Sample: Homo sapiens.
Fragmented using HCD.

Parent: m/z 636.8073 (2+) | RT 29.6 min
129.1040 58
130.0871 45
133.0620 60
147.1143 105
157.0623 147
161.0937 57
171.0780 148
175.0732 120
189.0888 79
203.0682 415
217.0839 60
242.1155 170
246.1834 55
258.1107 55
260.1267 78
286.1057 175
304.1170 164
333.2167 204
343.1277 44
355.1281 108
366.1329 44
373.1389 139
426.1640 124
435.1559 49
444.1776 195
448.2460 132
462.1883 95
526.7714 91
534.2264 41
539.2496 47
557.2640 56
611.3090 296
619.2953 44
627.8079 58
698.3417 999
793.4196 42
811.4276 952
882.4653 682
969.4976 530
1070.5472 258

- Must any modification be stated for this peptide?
  No.

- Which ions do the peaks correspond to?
  129.1040	y1-H2O
130.0871	y1-NH3
147.1143	y1
161.0937	TS-CO internal
171.0780	TS-H2O internal
175.0732	a2
189.0888	TS internal
203.0682	b2
217.0839	DT internal
242.1155	TSA-H2O internal
246.1834	y2
260.1267	TSA internal
286.1057	b3-H2O
304.1170	b3
333.2167	y3
366.1329	SYD internal
373.1389	b4-H2O
444.1776	b5-H2O
448.2460	y4
462.1883	b5
526.7714	y10-H2O^2
557.2640	b6-H2O
611.3090	y5
627.8079	precursor-H2O^2
698.3417	y6
793.4196	y7-H2O
811.4276	y7
882.4653	y8
969.4976	y9
1070.5472	y10

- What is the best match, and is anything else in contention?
  SDTSALSYDSVK (99%)

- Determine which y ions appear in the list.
  y1, y2, y3, y4, y5, y6, y7, y8, y9 and y10.

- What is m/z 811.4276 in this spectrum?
  The signal at m/z 811.4276 is annotated y7: the last 7 residues (LSYDSVK), charge 1+.